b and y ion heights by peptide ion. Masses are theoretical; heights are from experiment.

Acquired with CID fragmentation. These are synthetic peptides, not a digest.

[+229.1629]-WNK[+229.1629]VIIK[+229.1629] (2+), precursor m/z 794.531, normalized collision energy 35
<376.276, 100> y1
<1212.787, 93> b6
<489.360, 67> y2
<1099.703, 67> b5
<986.619, 48> b4
<602.444, 44> y3
<606.897, 44> b6^2
<550.355, 42> b5^2
<887.550, 37> b3
<493.813, 35> b4^2
<530.292, 35> b2
<701.512, 34> y4
<1172.813, 30> y6
<1058.770, 26> y5
<586.910, 20> y6^2
<416.250, 17> b1
<351.260, 2> y4^2

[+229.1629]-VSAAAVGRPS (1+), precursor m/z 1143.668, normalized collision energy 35
<629.382, 100> b5
<728.450, 94> b6
<941.573, 73> b8
<558.345, 61> b4
<785.472, 31> b7
<487.308, 26> b3
<1038.626, 18> b9
<416.225, 13> y4
<586.331, 5> y6
<657.368, 5> y7
<815.437, 5> y9
<329.239, 4> b1
<515.294, 2> y5

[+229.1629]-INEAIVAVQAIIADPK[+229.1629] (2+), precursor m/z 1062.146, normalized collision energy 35
<473.328, 100> y2
<1650.963, 53> b14
<1039.635, 24> b8
<770.461, 20> b5
<869.529, 18> b6
<940.567, 18> b7
<1351.815, 16> b11
<1238.731, 13> b10
<1167.693, 11> b9
<1464.899, 11> b12
<657.377, 10> b4
<1254.762, 9> y10
<1535.936, 8> b13
<376.276, 7> y1
<772.477, 7> y5
<1084.656, 7> y8
<586.340, 6> b3
<1353.830, 6> y11
<588.355, 5> y3
<956.598, 5> y7
<1183.725, 5> y9
<659.393, 4> y4
<885.561, 4> y6
<1537.952, 3> y13
<1781.037, 3> y15
<1466.914, 2> y12
<769.479, 1> y13^2
<1748.016, 1> b15

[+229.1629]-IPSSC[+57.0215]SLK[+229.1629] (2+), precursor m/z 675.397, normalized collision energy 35
<1007.539, 100> y7
<343.254, 37> b1
<504.273, 11> y7^2
<376.276, 7> y1
<489.360, 3> y2
<576.392, 3> y3
<736.422, 3> y4
<823.455, 3> y5
<974.518, 3> b7
<910.487, 2> y6
<614.371, 1> b4
<774.402, 1> b5
<861.434, 1> b6

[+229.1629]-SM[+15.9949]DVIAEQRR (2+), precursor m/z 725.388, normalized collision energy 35
<871.511, 100> y7
<579.265, 87> b3
<1275.656, 85> b9
<459.279, 43> y3
<991.497, 42> b7
<638.332, 25> b9^2
<678.333, 13> b4
<659.358, 7> y5
<791.417, 7> b5
<986.538, 7> y8
<436.259, 5> y7^2
<772.442, 5> y6
<317.202, 3> b1
<464.238, 3> b2
<567.290, 3> y9^2
<588.321, 3> y4
<862.454, 3> b6
<1119.555, 3> b8
<331.220, 2> y2

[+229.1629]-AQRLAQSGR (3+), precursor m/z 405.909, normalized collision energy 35
<521.304, 100> b8^2
<293.187, 56> b3^2
<518.268, 53> y5
<447.231, 49> y4
<319.172, 42> y3
<449.277, 42> b6^2
<385.248, 40> b5^2
<631.352, 33> y6
<429.266, 30> b2
<492.793, 30> b7^2
<301.207, 21> b1
<175.119, 19> y1
<458.260, 19> y8^2
<394.230, 16> y7^2
<349.729, 9> b4^2
<232.140, 7> y2
<316.180, 5> y6^2

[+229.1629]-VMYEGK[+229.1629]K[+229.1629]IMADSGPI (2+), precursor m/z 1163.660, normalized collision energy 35
<977.559, 100> b11^2
<1049.586, 15> b13^2
<884.527, 13> b9^2
<819.007, 11> b8^2
<920.046, 11> b10^2
<1021.075, 11> b12^2
<999.544, 6> y14^2
<762.465, 5> b7^2
<787.971, 5> y11^2
<1098.112, 5> b14^2
<752.385, 4> b4
<934.024, 4> y13^2
<1574.934, 4> y11
<623.342, 2> b3
<803.397, 2> y8
<1523.922, 2> b7
<460.279, 1> b2
<852.492, 1> y12^2
<1637.006, 1> b8
<1998.080, 1> y14